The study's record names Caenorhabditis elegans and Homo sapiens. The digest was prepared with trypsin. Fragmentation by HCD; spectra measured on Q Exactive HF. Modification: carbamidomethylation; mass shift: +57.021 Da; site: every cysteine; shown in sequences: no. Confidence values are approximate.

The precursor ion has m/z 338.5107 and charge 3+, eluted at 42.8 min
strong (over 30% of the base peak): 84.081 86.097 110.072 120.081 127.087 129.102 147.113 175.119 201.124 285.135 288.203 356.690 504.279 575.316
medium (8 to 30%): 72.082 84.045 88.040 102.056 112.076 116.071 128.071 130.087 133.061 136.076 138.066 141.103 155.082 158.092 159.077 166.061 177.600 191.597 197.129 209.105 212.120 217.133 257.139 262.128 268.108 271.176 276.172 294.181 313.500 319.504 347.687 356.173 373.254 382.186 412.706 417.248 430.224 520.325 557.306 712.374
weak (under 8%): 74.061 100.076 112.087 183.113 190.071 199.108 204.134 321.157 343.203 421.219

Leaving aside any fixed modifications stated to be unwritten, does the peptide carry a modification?
No modification to report.

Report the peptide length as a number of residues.
Length: 9 residues.

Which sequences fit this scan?
GPFHASELR [0.99]

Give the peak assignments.
86.10 is imm(L/I); 110.07 is imm(H); 127.09 is a2; 575.32 is y5; 356.69 is y6(2+); 175.12 is y1; 288.20 is y2; 285.14 is internal FH; 504.28 is y4; 120.08 is imm(F); 257.14 is internal FH-28; 155.08 is b2; 430.22 is y7(2+); 382.19 is internal PFH; 417.25 is y3; 158.09 is y1-17; 209.11 is internal HA; 347.69 is y6-18(2+); 102.06 is imm(E); 84.05 is imm(E-18); 319.50 is y8(3+); 271.18 is y2-17; 712.37 is y6; 557.31 is y5-18; 356.17 is internal FHA; 159.08 is internal AS; 421.22 is y7-18(2+); 112.09 is imm(R-17)